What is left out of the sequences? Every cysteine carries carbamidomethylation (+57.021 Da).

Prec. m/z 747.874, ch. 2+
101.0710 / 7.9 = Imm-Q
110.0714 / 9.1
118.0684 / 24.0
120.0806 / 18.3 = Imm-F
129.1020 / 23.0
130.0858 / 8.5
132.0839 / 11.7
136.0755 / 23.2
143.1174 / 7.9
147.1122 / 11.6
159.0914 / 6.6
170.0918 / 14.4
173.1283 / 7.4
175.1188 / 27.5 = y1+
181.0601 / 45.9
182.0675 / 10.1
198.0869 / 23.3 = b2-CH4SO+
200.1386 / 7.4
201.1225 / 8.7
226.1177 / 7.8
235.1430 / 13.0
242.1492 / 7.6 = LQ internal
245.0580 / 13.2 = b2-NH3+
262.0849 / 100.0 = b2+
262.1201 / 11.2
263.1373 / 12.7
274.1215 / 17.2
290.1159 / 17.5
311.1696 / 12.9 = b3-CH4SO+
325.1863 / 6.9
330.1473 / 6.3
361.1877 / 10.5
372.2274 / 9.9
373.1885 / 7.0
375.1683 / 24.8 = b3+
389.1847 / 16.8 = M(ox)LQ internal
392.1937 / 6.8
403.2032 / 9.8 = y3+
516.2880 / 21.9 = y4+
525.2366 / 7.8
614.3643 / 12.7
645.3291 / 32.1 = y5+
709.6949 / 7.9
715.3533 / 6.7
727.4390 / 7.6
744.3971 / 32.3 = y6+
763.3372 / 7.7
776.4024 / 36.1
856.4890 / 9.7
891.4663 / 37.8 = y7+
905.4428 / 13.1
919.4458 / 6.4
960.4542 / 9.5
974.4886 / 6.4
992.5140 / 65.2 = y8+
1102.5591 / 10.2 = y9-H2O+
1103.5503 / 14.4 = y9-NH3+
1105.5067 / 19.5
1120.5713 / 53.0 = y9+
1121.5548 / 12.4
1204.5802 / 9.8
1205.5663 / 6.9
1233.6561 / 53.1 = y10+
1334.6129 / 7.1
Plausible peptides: {"NM(ox)LQTFVELNNR": "99%"}
Chemical formula: C63H103N19O21S | Monoisotopic mass: 1493.7297 Da | Share of listed intensity explained: 52% | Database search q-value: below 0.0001 | Neutral mass: 1493.733 Da | Residues the ladder does not order: N1-M2
Further peaks fit a co-eluting peptide: VYFDIEIGGKPAGK, charge 2, m/z 747.40; its peaks: y1+ = 147.1122 | b2+ = 263.1373 | b4+ = 525.2366 | y7+ = 614.3643 | y8+ = 727.4390 | y9+ = 856.4890

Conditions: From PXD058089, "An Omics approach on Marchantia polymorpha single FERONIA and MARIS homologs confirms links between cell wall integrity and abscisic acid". The sample was taken from Marchantia polymorpha. Recorded for this sample: run type: fraction series; material: thallus with rhizoids; pooled conditions: Tak-1, Tak-2, Mpfer-1, Mpmri-1; extract: strong cation exchange fractionation; fraction: SCX fraction 8. Digestion: trypsin. Spectra from Q Exactive Plus, fragmentation method HCD.